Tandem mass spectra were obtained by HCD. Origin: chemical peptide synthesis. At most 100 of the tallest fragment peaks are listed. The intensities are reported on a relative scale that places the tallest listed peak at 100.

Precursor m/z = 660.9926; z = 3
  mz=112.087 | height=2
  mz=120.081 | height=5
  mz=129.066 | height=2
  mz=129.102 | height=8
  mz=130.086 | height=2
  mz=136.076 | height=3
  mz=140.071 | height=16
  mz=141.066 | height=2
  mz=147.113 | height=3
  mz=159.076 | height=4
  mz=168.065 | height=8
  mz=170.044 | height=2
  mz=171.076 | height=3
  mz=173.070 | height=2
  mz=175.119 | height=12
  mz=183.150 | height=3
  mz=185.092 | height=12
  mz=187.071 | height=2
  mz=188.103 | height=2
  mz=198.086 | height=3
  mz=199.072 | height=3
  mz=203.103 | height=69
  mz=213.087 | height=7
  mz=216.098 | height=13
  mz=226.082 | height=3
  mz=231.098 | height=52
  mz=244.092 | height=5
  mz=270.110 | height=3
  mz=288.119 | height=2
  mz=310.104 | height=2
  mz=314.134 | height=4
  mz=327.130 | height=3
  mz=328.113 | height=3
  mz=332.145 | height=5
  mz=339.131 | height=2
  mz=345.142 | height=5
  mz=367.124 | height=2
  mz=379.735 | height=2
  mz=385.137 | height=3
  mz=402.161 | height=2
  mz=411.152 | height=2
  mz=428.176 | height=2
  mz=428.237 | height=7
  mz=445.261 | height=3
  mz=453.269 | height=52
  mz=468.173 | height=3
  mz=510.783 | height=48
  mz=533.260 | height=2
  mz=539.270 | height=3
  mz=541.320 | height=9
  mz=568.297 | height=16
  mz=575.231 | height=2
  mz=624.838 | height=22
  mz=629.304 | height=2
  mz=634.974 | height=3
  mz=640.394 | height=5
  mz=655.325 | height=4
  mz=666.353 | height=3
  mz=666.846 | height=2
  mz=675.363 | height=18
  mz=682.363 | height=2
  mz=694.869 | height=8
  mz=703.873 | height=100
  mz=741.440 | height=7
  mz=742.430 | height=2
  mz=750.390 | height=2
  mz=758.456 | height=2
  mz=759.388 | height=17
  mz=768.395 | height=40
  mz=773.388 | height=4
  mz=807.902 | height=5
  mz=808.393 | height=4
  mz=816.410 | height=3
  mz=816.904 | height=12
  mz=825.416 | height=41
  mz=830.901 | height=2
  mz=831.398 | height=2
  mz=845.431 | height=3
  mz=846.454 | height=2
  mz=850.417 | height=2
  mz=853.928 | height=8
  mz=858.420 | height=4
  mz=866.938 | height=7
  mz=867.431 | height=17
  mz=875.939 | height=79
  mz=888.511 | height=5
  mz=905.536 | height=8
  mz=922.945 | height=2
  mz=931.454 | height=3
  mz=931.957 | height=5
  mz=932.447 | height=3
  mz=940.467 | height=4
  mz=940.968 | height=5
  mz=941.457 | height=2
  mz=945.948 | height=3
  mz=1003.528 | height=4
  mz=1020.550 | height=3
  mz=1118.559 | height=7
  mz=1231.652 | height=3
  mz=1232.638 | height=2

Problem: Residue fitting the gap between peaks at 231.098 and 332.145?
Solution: Here the gap is 101.047, a match for threonine (T) with its residue mass of 101.048.

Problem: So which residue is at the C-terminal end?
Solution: R, that is, arginine.

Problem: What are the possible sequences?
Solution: TETNEGTLDDFTVINRR
How sure: firm, 99%

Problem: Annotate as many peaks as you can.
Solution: 175.119 is y1, 445.261 is y3, 758.456 is y6, 379.735 is y6(2+), 905.536 is y7, 453.269 is y7(2+), 1020.550 is y8, 510.783 is y8(2+), 568.297 is y9(2+), 624.838 is y10(2+), 675.363 is y11(2+), 703.873 is y12(2+), 768.395 is y13(2+), 825.416 is y14(2+), 875.939 is y15(2+), 940.467 is y16(2+), 231.098 is b2, 332.145 is b3, 575.231 is b5, 428.237 is y3-NH3, 541.320 is y4-NH3, 640.394 is y5-NH3, 741.440 is y6-NH3, 888.511 is y7-NH3, 1003.528 is y8-NH3, 1118.559 is y9-NH3, 1231.652 is y10-NH3, 666.353 is y11-H2O(2+), 666.846 is y11-NH3(2+), 694.869 is y12-H2O(2+), 759.388 is y13-H2O(2+), 816.410 is y14-H2O(2+), 816.904 is y14-NH3(2+), 866.938 is y15-H2O(2+), 867.431 is y15-NH3(2+), 931.454 is y16-H2O(2+), 213.087 is b2-H2O, 314.134 is b3-H2O, 428.176 is b4-H2O, 203.103 is a2, 141.066 is GT-H2O internal, 159.076 is GT internal, 187.071 is EG internal, 188.103 is TN-CO internal, 198.086 is TN-H2O internal, 216.098 is TN internal, 226.082 is NE-H2O internal, 244.092 is NE internal, 270.110 is EGT-H2O internal, 288.119 is EGT internal, 327.130 is ETN-H2O internal, 345.142 is ETN internal, 402.161 is TNEG internal, 112.087 is imm R-NH3, 120.081 is imm F, 931.957 is y16-H2O(2+) iso1, 940.968 is y16(2+) iso1